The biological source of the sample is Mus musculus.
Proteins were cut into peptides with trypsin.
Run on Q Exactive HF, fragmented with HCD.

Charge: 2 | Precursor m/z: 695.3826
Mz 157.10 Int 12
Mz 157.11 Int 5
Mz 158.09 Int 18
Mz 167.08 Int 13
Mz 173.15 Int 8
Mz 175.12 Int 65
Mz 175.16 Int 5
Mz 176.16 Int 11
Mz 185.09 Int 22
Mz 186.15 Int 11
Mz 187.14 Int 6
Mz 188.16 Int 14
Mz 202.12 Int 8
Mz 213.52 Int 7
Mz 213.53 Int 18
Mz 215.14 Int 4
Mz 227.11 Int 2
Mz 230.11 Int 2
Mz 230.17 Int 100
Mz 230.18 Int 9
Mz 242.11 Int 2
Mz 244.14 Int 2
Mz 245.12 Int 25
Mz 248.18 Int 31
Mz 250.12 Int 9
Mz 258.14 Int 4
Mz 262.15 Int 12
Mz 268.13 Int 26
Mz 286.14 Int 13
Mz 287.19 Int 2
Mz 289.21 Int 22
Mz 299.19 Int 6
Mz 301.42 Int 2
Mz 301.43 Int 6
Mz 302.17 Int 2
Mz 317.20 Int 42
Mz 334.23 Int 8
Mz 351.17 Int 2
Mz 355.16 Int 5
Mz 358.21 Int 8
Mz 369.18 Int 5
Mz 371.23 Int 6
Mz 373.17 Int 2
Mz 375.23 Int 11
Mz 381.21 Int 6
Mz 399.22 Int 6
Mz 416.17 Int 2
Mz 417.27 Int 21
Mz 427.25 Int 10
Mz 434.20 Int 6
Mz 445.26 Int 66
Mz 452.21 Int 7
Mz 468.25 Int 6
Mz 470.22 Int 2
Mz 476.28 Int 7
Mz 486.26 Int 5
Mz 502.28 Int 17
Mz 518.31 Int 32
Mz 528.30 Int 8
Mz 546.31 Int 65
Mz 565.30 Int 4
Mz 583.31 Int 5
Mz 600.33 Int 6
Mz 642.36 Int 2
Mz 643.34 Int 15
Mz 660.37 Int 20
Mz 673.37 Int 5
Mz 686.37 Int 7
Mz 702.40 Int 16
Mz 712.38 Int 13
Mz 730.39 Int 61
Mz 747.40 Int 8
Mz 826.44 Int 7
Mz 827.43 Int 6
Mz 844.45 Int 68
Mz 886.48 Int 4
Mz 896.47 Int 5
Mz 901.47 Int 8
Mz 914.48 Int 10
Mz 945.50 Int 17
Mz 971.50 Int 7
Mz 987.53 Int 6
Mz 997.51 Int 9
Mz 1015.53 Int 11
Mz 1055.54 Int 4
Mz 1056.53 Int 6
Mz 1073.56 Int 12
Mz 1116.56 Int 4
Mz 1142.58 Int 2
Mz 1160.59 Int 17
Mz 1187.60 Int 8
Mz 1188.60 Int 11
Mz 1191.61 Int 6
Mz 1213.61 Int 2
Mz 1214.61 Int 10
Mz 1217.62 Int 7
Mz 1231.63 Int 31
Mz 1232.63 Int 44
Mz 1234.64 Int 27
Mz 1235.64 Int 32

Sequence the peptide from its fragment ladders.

Precursor record: m/z 695.3826 | charge 2+ | neutral mass 1388.751 Da.

y ladder as read from the C-terminus, with water plus a proton (19.018) as the base:
y1 175.12: +156.10 = R
y2 262.15: +87.03 = S
y3 375.23: +113.08 = L/I
y4 476.28: +101.05 = T
y6 660.37: +184.09 = maybe P + S; order not shown
y7 747.40: +87.03 = S
y8 844.45: +97.05 = P
y9 945.50: +101.05 = T
y10 1073.56: +128.06 = Q
Last y -> MH+ (whole peptide): 316.20 = S with the terminal +229.16

b ladder, starting at 1.007 for a proton, read from the N-terminus:
b1 317.20: +316.19 = S with the terminal +229.16
b2 445.26: +128.06 = Q
b3 546.31: +101.05 = T
b5 730.39: +184.08 = maybe P + S; order not shown
b7 914.48: +184.09 = maybe P + S; order not shown
b8 1015.53: +101.05 = T
What remains between the final b ion and the whole peptide (MH+, less water)? 356.22 = a stretch that the mass alone does not identify

Result: (+229.16)-SQTPS(184.09 Da)TLSR, incomplete where a mass is shown. Any L could be I.

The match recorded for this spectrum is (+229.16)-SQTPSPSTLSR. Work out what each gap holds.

Gap 184.09 -> PS (184.085)
Peptide mass: 1388.746 Da (calculated).

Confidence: confident
Identified fragments: int PS-CO at 157.10 | y1-H2O at 157.11 | y1-NH3 at 158.09 | int PS-H2O at 167.08 | y1 at 175.12 | int PS at 185.09 | int TL-CO at 187.14 | int QT-CO at 202.12 | int TL at 215.14 | int QT at 230.11 | whole tag at 230.17 | y2-H2O at 244.14 | y2-NH3 at 245.12 | y2 at 262.15 | int TPS-H2O at 268.13 | int TPS at 286.14 | a1 at 289.21 | int STL at 302.17 | b1 at 317.20 | y3-NH3 at 358.21 | int PSPS at 369.18 | int SPST at 373.17 | y3 at 375.23 | int PSTL at 399.22 | a2 at 417.27 | b2-H2O at 427.25 | b2 at 445.26 | int PSPST at 470.22 | y4 at 476.28 | int PSTLS at 486.26 | a3 at 518.31 | b3-H2O at 528.30 | b3 at 546.31 | int PSPSTL at 583.31 | y6-H2O at 642.36 | y6-NH3 at 643.34 | y6 at 660.37 | parent-H2O^2+ at 686.37 | a5 at 702.40 | b5-H2O at 712.38 | b5 at 730.39 | y7 at 747.40 | y8-H2O at 826.44 | y8-NH3 at 827.43 | y8 at 844.45 | a7 at 886.48 | b7-H2O at 896.47 | b7 at 914.48 | y9 at 945.50 | a8 at 987.53 | b8-H2O at 997.51 | b8 at 1015.53 | y10-H2O at 1055.54 | y10-NH3 at 1056.53 | y10 at 1073.56